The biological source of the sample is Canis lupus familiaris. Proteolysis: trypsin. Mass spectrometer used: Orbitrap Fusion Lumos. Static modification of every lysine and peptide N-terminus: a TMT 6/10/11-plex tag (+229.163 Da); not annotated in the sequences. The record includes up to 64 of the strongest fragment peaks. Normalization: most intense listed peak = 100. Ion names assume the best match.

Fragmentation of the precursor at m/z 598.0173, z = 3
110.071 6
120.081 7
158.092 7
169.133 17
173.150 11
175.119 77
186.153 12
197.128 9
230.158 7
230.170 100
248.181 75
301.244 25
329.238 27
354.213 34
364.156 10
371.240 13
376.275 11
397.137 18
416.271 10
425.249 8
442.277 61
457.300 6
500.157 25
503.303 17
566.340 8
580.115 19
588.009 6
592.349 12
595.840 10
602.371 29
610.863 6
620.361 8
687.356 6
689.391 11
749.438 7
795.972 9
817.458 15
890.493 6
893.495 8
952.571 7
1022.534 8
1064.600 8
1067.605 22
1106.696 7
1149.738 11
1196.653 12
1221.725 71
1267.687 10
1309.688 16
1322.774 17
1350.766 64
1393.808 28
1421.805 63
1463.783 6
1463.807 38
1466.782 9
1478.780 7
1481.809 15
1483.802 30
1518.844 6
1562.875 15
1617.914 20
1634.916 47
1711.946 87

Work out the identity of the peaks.
y1 = 175.119, y3 = 371.240, y4 = 442.277, y8++ = 595.840, y11 = 1463.807, b1 = 329.238, b2 = 416.271, b3 = 503.303, b4 = 602.371, b5 = 749.438, b6 = 1106.696, b7 = 1221.725, b8 = 1350.766, b9 = 1421.805, b10 = 1518.844, b11 = 1617.914, y1-NH3 = 158.092, y3-NH3 = 354.213, y4-NH3 = 425.249, a1 = 301.244, a8 = 1322.774, a9 = 1393.808, internal-PV-CO = 169.133, internal-PV = 197.128, internal-FKD = 620.361, immonium F = 120.081, intact tag = 230.170

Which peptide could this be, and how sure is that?
VSSVFKDEAPVR
Confidence: high
Other candidates: nothing close

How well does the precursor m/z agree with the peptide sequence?
Theoretical m/z 598.0172; mass error +0.2 ppm.

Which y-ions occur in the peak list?
y1, y3, y4, y8 and y11.